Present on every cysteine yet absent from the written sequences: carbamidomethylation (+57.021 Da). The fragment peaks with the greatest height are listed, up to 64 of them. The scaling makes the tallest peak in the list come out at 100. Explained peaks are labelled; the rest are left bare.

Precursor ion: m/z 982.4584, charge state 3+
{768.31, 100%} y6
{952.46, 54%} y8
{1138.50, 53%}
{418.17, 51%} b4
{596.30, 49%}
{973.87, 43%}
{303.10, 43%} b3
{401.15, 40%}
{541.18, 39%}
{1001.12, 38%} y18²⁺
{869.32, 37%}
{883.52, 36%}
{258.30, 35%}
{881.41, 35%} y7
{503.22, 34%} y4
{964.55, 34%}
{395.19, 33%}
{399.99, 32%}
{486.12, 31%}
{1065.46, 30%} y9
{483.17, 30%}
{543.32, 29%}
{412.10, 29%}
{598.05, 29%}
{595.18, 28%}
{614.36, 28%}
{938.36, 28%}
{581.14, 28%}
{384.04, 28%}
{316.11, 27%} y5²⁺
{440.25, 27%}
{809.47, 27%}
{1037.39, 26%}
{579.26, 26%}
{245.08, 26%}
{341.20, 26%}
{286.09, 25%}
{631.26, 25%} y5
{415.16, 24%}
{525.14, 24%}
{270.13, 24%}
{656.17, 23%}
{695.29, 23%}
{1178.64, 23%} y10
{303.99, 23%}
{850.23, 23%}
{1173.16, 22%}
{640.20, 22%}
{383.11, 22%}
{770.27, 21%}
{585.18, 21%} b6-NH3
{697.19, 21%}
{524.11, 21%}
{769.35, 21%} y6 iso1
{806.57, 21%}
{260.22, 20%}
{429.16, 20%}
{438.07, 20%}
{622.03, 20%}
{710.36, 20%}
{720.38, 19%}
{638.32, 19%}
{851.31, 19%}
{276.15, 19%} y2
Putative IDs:
1. NGMDLADEVGDETTGDM(ox)LLAIHQNIEK [90%]
PTMs: oxidation on M17 | Chemical formula: C121H197N33O48S2 | Calculated monoisotopic mass: 2944.3430 Da | Mass error: +3.5 ppm | Cleavages seen: 11 of 26 | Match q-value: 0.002

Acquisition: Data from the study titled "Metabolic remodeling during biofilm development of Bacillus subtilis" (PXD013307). The specimen is from Bacillus subtilis subsp. subtilis NCIB 3610 = ATCC 6051 = DSM 10. The sample: strain: NCIB 3610; material: pellicle biofilm cells; time: 32 h. Proteolytic enzyme: trypsin. Acquired with HCD fragmentation. Fragment m/z values are accurate only to about 0.5.